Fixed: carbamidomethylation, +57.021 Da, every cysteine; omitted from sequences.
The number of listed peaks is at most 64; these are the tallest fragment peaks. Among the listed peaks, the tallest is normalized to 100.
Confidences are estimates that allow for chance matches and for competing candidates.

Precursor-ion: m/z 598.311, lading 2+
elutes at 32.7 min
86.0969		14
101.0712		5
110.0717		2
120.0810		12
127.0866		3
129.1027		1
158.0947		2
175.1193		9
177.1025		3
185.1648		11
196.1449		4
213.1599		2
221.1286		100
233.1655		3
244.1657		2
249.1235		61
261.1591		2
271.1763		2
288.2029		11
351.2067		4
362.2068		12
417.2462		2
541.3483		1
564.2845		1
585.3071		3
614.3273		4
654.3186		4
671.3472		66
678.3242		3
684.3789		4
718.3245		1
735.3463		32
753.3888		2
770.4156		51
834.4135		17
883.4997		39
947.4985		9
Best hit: TFLVGNM[+15.9949]EIR [0.99]
Modified residues: oxidation on M7
Formula: C52H86N14O16S
Monoisotopic mass: 1194.6067 Da
Share of listed intensity explained: 92%
Bond coverage: 8 of 9
Species: Mus musculus
Precursor neutral mass: 1194.607 Da
Order taken from the database: T1-F2
Fragment matches:
86.0969		14 [L/I immonium]
101.0712		5 [none]
110.0717		2 [none]
120.0810		12 [F immonium]
127.0866		3 [none]
129.1027		1 [none]
158.0947		2 [y1-NH3+]
175.1193		9 [y1+]
177.1025		3 [none]
185.1648		11 [int LV-CO]
196.1449		4 [none]
213.1599		2 [int LV]
221.1286		100 [a2+]
233.1655		3 [int FL-CO]
244.1657		2 [none]
249.1235		61 [b2+]
261.1591		2 [int FL]
271.1763		2 [y2-NH3+]
288.2029		11 [y2+]
351.2067		4 [none]
362.2068		12 [b3+]
417.2462		2 [y3+]
541.3483		1 [none]
564.2845		1 [y4+]
585.3071		3 [none]
614.3273		4 [b6-H2O+]
654.3186		4 [none]
671.3472		66 [y6-CH4SO+]
678.3242		3 [y5+]
684.3789		4 [none]
718.3245		1 [y6-NH3+]
735.3463		32 [y6+]
753.3888		2 [none]
770.4156		51 [y7-CH4SO+]
834.4135		17 [y7+]
883.4997		39 [y8-CH4SO+]
947.4985		9 [y8+]

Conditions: The sample was sourced from Mus musculus. The study asks whether intra-articular senolytic treatment (UBX0101, a p53/MDM2 interaction inhibitor) changes oxidative post-translational modifications (advanced glycation and lipoxidation end products) and protein abundance in knee joint cartilage of young and aged mice with surgically induced osteoarthritis. Young (10 week) and aged (19 month) male mice received anterior cruciate ligament transection and then vehicle or UBX0101 injections, and cartilage proteins were analysed by label-free proteomics. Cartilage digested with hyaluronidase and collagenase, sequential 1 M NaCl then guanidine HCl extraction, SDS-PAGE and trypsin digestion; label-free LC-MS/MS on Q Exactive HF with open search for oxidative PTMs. Sample conditions: strain: C57BL/6; material: knee joint cartilage; health: osteoarthritis (anterior cruciate ligament transection). The digestion used trypsin. Spectra from Q Exactive HF.